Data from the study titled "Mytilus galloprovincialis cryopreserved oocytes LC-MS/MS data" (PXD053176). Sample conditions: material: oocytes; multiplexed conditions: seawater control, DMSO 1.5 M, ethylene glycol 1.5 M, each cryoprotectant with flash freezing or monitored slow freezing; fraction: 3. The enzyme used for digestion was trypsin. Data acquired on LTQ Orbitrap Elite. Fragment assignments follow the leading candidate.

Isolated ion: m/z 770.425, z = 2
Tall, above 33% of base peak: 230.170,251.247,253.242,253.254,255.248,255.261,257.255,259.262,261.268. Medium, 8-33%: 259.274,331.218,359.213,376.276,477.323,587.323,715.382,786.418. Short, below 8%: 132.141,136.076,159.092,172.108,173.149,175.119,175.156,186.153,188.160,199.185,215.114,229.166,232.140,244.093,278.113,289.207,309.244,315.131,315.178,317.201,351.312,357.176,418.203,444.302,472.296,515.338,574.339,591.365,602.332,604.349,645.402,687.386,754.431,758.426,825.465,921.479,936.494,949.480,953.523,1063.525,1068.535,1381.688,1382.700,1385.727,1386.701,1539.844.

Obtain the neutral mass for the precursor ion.
Taking the proton mass 1.00728 off the m/z and then multiplying by 2 gives 1538.835 Da.

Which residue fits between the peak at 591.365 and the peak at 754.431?
The separation is 163.066, consistent with tyrosine (Y) at residue mass 163.063.

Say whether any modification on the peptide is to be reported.
Yes. To report: a TMT 6/10/11-plex tag on the N-terminus and a TMT 6/10/11-plex tag on K9.

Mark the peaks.
y1 (376.276), y2 (477.323), y3 (591.365), y4 (754.431), y5 (825.465), y6 (953.523), b1 (359.213), b2 (472.296), b3 (587.323), b4 (715.382), b5 (786.418), b6 (949.480), b7 (1063.525), y3-NH3 (574.339), y6-NH3 (936.494), a1 (331.218), a2 (444.302), a4 (687.386), a5 (758.426), p (1539.844), DQA internal (315.131), LDQ internal (357.176), imm(Y) (136.076), cleaved tag (230.170)

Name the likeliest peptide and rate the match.
1) (+229.16)-ELDQAYNTK(+229.16) - 0.99

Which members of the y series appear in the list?
y1, y2, y3, y4, y5 and y6.